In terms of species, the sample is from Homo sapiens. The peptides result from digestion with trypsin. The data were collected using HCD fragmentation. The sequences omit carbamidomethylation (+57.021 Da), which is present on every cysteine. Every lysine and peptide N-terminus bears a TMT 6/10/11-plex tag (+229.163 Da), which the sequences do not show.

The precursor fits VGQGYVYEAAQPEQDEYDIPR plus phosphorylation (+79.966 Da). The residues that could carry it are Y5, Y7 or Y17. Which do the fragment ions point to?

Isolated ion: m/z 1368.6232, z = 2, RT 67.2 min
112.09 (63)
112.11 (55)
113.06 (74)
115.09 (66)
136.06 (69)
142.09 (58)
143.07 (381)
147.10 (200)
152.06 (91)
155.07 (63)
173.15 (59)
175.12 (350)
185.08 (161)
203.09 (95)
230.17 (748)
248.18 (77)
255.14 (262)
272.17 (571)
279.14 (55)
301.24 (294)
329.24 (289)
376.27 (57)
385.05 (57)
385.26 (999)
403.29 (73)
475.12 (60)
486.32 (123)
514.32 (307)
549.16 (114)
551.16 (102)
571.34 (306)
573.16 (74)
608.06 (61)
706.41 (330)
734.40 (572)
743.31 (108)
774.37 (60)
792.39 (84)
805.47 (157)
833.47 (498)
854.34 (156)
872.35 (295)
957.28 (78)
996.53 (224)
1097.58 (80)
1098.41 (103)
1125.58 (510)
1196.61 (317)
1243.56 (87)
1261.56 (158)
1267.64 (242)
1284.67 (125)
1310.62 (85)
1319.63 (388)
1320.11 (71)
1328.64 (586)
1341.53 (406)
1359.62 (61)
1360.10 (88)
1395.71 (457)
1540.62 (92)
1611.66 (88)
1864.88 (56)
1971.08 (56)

The signal assigned to b8 at 1125.58, y10 at 1341.53 and b11 at 1395.71 is compatible with Y17 and not with Y7. A modification at Y17 accounts for b5 at 734.40, b6 at 833.47 and b8 at 1125.58, whereas one at Y5 does not. Modification site Y17, peptide VGQGYVYEAAQPEQDEY[+79.9663]DIPR.

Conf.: 99%
Marked peaks: {"112.09": "Imm-R-NH3", "175.12": "y1", "230.17": "tag ion", "255.14": "y2-NH3", "272.17": "y2", "301.24": "a1", "329.24": "b1", "385.26": "y3", "486.32": "a3", "514.32": "b3", "571.34": "b4", "706.41": "a5", "734.40": "b5", "743.31": "y5", "805.47": "a6", "833.47": "b6", "854.34": "y6-H2O", "872.35": "y6", "996.53": "b7", "1097.58": "a8", "1098.41": "y8-NH3", "1125.58": "b8", "1196.61": "b9", "1267.64": "b10", "1319.63": "parent-H3PO4++", "1341.53": "y10", "1359.62": "parent-H2O++", "1360.10": "parent-NH3++", "1395.71": "b11", "1540.62": "y12", "1611.66": "y13", "1864.88": "b15"}